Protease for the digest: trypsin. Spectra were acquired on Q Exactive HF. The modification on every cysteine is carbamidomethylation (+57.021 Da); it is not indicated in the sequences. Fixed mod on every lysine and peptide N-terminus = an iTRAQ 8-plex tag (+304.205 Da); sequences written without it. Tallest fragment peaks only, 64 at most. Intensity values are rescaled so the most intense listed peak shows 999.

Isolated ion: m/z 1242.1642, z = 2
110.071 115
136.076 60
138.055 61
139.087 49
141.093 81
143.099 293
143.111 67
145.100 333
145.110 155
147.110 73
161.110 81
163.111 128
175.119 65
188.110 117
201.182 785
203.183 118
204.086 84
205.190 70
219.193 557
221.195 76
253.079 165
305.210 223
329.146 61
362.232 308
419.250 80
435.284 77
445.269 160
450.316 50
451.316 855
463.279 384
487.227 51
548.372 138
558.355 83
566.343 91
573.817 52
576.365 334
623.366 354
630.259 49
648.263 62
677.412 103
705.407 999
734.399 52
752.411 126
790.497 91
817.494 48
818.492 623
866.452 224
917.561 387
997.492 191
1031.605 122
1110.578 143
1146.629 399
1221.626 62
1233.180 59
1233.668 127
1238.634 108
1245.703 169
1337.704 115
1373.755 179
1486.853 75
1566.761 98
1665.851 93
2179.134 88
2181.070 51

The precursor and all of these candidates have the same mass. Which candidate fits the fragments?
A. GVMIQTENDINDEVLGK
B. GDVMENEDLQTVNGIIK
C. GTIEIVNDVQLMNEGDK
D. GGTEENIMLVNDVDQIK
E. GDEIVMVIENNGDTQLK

Answer C: GTIEIVNDVQLMNEGDK. Matched b and y ions stand at 2 for A, 2 for B, 22 for C, 3 for D and 3 for E.

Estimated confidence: confident
Assignments: 451.32 is y1, 566.34 is y2, 623.37 is y3, 752.41 is y4, 866.45 is y5, 997.49 is y6, 1110.58 is y7, 1238.63 is y8, 1337.70 is y9, 1566.76 is y11, 1665.85 is y12, 362.23 is b1, 463.28 is b2, 576.37 is b3, 705.41 is b4, 818.49 is b5, 917.56 is b6, 1031.61 is b7, 1146.63 is b8, 1245.70 is b9, 1373.76 is b10, 1486.85 is b11, 734.40 is y4-H2O, 445.27 is b2-H2O, 558.36 is b3-H2O, 435.28 is a2, 548.37 is a3, 677.41 is a4, 790.50 is a5, 329.15 is int VND, 305.21 is cleaved tag